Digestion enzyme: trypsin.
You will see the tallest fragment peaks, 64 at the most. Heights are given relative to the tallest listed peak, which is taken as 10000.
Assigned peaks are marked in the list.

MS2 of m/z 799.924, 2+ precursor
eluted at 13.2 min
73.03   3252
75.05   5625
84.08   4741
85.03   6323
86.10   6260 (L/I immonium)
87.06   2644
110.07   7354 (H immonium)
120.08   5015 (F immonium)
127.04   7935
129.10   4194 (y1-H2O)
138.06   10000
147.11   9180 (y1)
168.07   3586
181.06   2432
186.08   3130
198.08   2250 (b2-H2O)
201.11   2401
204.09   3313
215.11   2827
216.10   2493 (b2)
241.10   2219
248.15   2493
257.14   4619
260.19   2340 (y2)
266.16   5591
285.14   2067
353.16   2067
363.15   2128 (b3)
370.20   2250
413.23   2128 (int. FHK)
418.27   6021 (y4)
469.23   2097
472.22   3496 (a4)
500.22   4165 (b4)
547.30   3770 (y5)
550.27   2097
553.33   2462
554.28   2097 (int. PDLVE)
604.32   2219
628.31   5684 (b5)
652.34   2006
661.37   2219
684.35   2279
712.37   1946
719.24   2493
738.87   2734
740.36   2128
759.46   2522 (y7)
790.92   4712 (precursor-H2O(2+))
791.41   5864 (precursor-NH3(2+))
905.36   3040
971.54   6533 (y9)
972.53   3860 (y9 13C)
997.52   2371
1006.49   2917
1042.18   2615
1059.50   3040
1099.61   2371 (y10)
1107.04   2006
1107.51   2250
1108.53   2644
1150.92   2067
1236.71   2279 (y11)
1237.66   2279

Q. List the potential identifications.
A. NTFHKPDLVESAIK
Conf.: almost certain, 99%